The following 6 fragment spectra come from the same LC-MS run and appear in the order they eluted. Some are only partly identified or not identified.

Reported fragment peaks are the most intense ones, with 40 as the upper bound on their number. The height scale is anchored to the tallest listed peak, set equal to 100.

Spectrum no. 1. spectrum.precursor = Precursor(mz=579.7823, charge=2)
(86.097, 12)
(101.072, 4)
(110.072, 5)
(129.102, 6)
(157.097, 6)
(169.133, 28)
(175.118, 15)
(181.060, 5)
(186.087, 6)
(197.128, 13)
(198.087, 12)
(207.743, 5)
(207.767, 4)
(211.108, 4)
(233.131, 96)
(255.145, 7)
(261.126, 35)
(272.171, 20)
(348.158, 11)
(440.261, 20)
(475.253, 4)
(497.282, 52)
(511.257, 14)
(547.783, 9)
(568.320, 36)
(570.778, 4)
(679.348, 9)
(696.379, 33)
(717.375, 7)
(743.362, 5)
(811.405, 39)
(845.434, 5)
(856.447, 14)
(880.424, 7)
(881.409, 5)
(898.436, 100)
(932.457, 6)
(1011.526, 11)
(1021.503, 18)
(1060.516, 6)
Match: M(ox)LSDQAGPAPR, probability 99%
Modifications: oxidation on M1
Calculated monoisotopic mass: 1157.5499 Da
Intensity explained: 77%
Organism: Amycolatopsis mediterranei
Precursor neutral mass: 1157.550 Da
Assigned peaks:
86.097 → imm. L/I
101.072 → imm. Q
175.118 → y1
197.128 → b2-CH4SO
233.131 → a2
255.145 → y2-NH3
261.126 → b2
272.171 → y2
348.158 → b3
440.261 → y4
497.282 → y5
547.783 → p-CH4SO 2+
568.320 → y6
570.778 → p-H2O 2+
679.348 → y7-NH3
696.379 → y7
811.405 → y8
880.424 → y9-H2O
881.409 → y9-NH3
898.436 → y9
1011.526 → y10

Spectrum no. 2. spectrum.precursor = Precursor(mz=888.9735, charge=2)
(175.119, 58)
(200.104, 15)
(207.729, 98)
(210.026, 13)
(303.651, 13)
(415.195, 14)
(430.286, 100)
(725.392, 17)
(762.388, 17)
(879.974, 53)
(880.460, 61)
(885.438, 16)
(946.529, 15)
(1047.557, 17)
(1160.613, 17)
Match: AQQSGQLTAIYADVRR, probability 90%
Modifications: none
Calculated monoisotopic mass: 1775.9278 Da
Intensity explained: 73%
Organism: Amycolatopsis mediterranei
Precursor neutral mass: 1775.932 Da
Assigned peaks:
175.119 → y1
200.104 → b2
415.195 → b4
430.286 → y3
725.392 → y13 2+
762.388 → y6-NH3
879.974 → p-H2O 2+
880.460 → p-NH3 2+
885.438 → b9
946.529 → y8-NH3
1047.557 → y9-NH3

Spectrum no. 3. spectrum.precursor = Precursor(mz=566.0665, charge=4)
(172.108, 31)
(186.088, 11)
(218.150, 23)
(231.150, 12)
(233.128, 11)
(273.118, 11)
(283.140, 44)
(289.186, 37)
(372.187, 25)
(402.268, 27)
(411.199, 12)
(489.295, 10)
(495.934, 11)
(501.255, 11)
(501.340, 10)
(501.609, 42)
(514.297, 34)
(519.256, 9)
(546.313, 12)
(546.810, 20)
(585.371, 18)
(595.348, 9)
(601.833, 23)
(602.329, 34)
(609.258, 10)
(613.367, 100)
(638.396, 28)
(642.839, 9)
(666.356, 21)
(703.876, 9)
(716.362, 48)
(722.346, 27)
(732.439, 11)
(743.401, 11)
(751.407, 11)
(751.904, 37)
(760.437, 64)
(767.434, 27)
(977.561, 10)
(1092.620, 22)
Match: KINSAVFPGQQGGPLEHVIAAK, probability 99%
Modifications: none
Calculated monoisotopic mass: 2260.2328 Da
Intensity explained: 62%
Organism: Amycolatopsis mediterranei
Precursor neutral mass: 2260.237 Da
Assigned peaks:
186.088 → int GQ
218.150 → y2
273.118 → int NSA
283.140 → int PGQ
289.186 → y3
372.187 → int NSAV
402.268 → y4
411.199 → int PGQQ
489.295 → y9 2+
501.340 → y5
514.297 → b5
546.313 → y11 2+
585.371 → a6
595.348 → b6-H2O
601.833 → y12-NH3 2+
613.367 → b6
638.396 → y6
642.839 → b13 2+
732.439 → a7
743.401 → b7-NH3
751.407 → y15 2+
760.437 → b7
767.434 → y7
977.561 → y9

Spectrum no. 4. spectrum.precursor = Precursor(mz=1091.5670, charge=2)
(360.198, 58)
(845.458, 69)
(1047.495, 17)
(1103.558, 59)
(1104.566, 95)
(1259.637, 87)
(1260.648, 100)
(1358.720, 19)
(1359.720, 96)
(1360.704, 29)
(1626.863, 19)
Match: IEEQGPGIVGVGSNPGFAIGQR, probability 60%
Precursor neutral mass: 2181.119 Da
Assigned peaks:
360.198 → y3
845.458 → y8
1103.558 → y11
1259.637 → y13
1260.648 → y13 M+1
1358.720 → y14

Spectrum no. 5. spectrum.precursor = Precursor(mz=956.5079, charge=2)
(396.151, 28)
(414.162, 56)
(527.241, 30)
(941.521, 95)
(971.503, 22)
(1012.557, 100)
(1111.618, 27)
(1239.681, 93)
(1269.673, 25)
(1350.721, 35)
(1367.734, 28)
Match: ESGGTIQGAVAPDLLDQIK, probability 90%
Modifications: none
Calculated monoisotopic mass: 1910.9949 Da
Intensity explained: 76%
Organism: Amycolatopsis mediterranei
Precursor neutral mass: 1911.001 Da
Assigned peaks:
527.241 → b6-H2O
941.521 → y8
1012.557 → y9
1111.618 → y10
1239.681 → y12
1350.721 → y13-NH3
1367.734 → y13

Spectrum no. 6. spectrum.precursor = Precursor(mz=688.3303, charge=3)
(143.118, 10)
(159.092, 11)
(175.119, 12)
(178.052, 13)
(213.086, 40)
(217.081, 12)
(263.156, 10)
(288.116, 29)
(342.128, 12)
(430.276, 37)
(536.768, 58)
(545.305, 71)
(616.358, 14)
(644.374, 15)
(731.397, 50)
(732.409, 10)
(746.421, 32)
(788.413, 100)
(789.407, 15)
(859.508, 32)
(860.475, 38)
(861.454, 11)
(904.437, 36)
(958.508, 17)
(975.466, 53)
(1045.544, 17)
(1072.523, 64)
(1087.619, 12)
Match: TDAFWELGAPDESVDAIAR, probability 99%
Modifications: none
Calculated monoisotopic mass: 2061.9643 Da
Intensity explained: 56%
Organism: Amycolatopsis mediterranei
Precursor neutral mass: 2061.969 Da
Assigned peaks:
159.092 → imm. W
175.119 → y1
213.086 → int PD
217.081 → b2
288.116 → b3
342.128 → int PDE
430.276 → y4
536.768 → y10 2+
545.305 → y5
644.374 → y6
731.397 → y7
975.466 → y9
1072.523 → y10

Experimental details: The material is from Amycolatopsis mediterranei S699. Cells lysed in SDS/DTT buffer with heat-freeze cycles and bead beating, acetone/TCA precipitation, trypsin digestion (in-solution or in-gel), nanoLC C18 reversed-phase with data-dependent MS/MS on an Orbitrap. Conditions of this sample: material: cells. Enzyme: trypsin. Data acquired on Q Exactive.